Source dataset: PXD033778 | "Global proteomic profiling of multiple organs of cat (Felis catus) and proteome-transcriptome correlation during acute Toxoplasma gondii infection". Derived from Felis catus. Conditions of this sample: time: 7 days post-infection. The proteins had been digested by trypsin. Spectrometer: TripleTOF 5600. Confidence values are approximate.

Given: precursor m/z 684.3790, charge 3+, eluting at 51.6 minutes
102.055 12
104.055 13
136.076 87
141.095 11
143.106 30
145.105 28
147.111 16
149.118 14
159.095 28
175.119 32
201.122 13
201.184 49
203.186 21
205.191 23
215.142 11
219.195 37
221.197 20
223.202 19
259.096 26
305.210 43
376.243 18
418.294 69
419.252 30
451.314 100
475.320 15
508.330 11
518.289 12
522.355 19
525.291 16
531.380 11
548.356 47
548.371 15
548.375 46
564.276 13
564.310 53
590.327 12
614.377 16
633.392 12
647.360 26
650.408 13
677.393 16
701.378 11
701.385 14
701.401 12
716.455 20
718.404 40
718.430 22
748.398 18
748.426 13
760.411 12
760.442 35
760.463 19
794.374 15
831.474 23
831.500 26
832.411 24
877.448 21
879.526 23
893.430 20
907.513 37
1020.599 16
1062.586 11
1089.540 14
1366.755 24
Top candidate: [iTRAQ8plex]-GIGTDEETLISILTER
Estimated probability: 90%
PTMs: an iTRAQ 8-plex tag on the N-terminus
Precursor mass error: +2.5 ppm
Bonds covered: 9 of 15
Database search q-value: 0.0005
From protein: Annexin (ANXA3, A0ABI7Z9A7)
Position in protein: 179-194
Species: Felis catus
Neutral mass: 2050.115 Da
Residues whose order the peaks leave open: G1-I2, E7-L9, S11-I12, L13-E15
Ion assignments: immonium E = 102.055, y(1) = 175.119, b(2) = 475.320, y(4) = 518.289, b(4) = 633.392, y(6)-NH3 = 701.385, y(6) = 718.404, b(5) = 748.426, y(13) 2+ = 760.411, y(7) = 831.500, b(6) = 877.448, b(8)-H2O = 1089.540